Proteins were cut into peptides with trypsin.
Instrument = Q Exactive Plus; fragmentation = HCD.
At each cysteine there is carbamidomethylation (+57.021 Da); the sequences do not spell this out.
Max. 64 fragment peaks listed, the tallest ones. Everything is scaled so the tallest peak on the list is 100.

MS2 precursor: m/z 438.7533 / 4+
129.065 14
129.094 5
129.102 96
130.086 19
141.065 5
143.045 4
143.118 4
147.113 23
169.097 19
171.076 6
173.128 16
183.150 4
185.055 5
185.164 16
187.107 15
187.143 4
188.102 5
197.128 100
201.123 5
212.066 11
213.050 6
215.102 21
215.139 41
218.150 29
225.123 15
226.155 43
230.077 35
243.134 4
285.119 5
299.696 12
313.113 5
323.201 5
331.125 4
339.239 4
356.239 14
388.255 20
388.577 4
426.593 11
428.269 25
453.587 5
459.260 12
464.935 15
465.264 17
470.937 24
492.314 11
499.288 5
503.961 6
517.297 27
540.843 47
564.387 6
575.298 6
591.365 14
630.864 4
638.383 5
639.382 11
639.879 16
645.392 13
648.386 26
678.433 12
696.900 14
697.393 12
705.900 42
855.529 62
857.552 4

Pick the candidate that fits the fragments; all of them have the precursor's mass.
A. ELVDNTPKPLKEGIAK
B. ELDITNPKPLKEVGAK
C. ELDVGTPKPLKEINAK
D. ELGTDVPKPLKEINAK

Answer: A

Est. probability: 99%
Labelled peaks: {"129.10": "y1-H2O", "130.09": "y1-NH3", "147.11": "y1", "187.11": "internal-VD-CO", "201.12": "y2-NH3", "215.10": "internal-VD", "215.14": "a2", "218.15": "y2", "225.12": "b2-H2O", "226.16": "internal-PK", "230.08": "internal-DN", "243.13": "b2", "313.11": "internal-DNT-H2O", "323.20": "y6++", "331.13": "internal-DNT", "339.24": "internal-KPL", "388.26": "y4", "428.27": "y8++", "470.94": "y13+++", "492.31": "y9++", "499.29": "y5-H2O", "503.96": "y14+++", "517.30": "y5", "540.84": "y10++", "564.39": "internal-PKPLK", "591.37": "y11++", "638.38": "internal-PLKEGI", "639.38": "y12-H2O++", "639.88": "y12-NH3++", "645.39": "y6", "648.39": "y12++", "696.90": "y13-H2O++", "697.39": "y13-NH3++", "705.90": "y13++", "855.53": "y8"}